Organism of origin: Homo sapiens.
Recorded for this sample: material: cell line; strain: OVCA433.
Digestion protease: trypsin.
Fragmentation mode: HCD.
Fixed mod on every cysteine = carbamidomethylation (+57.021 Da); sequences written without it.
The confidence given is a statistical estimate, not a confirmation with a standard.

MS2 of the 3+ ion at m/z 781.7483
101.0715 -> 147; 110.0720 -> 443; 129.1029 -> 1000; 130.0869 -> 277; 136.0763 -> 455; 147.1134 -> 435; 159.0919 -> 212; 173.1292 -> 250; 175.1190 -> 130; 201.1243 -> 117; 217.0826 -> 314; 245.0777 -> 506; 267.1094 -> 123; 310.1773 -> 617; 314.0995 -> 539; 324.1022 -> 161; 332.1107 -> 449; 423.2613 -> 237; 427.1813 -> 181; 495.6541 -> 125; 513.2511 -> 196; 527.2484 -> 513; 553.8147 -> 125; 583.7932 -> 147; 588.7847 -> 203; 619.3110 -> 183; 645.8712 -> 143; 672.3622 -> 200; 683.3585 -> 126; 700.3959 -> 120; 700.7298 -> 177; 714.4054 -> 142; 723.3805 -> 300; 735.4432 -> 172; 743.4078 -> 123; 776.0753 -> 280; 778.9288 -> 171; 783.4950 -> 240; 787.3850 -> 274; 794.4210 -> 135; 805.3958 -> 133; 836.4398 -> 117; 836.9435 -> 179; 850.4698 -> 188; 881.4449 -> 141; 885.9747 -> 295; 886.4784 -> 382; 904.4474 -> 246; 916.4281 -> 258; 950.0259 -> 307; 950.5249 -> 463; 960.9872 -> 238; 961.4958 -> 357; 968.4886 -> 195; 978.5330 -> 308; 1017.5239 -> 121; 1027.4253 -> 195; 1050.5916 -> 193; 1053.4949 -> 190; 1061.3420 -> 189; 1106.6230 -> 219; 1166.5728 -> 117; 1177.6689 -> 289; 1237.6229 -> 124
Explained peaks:
101.0715,imm. Q
110.0720,imm. H
129.1029,y1-H2O
130.0869,y1-NH3
136.0763,imm. Y
147.1134,y1
173.1292,SL-CO internal
201.1243,SL internal
217.0826,a2
245.0777,b2
267.1094,EH internal
310.1773,y2
314.0995,b3-H2O
332.1107,b3
423.2613,y3
427.1813,b4-H2O
527.2484,b9(2+)
553.8147,y9(2+)
583.7932,b10(2+)
619.3110,b11(2+)
645.8712,y11(2+)
672.3622,b6
683.3585,b12(2+)
714.4054,y12(2+)
735.4432,y6
743.4078,y19(3+)
776.0753,p-NH3(3+)
778.9288,y13(2+)
787.3850,b7
836.4398,y14(2+)
836.9435,y14(2+) isotope
850.4698,y7
885.9747,y15(2+)
886.4784,y15(2+) isotope
904.4474,b16(2+)
916.4281,b8
950.0259,y16(2+)
950.5249,y16(2+) isotope
960.9872,b17(2+)
961.4958,y8-NH3
978.5330,y8
1017.5239,b18(2+)
1053.4949,b9
1106.6230,y9
1166.5728,b10
1177.6689,y10
1237.6229,b11
Candidate sequences:
#1 DESLKVDEHLAKQDAQILYK: firm